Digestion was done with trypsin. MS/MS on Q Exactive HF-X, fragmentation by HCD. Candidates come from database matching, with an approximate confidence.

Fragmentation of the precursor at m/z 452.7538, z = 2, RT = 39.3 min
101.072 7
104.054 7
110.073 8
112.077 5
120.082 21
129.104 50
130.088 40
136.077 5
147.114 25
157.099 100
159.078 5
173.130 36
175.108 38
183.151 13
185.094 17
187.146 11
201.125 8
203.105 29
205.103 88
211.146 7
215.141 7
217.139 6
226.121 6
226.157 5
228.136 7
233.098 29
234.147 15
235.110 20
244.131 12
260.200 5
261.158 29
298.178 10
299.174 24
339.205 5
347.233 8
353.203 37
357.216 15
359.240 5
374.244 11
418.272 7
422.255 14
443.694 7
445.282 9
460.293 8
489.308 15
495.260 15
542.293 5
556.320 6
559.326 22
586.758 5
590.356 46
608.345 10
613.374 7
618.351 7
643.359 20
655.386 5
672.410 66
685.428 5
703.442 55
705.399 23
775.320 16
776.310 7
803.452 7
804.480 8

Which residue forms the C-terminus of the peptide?
K = lysine.

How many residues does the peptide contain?
8 residues in total.

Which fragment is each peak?
y1 +K 147.114, y2 +N 261.158, y3 +L 374.244, y4 +A 445.282, y5 +N 559.326, y6 +L 672.410, y7 +M 803.452, b2 +TM 233.098, y1-H2O 129.104, y1-NH3 130.088, y2-NH3 244.131, y3-NH3 357.216, y6-NH3 655.386, a2 205.103, int(LNA) 299.174, imm. M 104.054

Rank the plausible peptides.
TMLNALNK
Posterior probability: 99%
Further peaks fit a co-eluting peptide: TTLTAAISK [z=2] - b2 203.105, y2 234.147, y3 347.233, y4 418.272, y5 489.308, y6 590.356, y7 703.442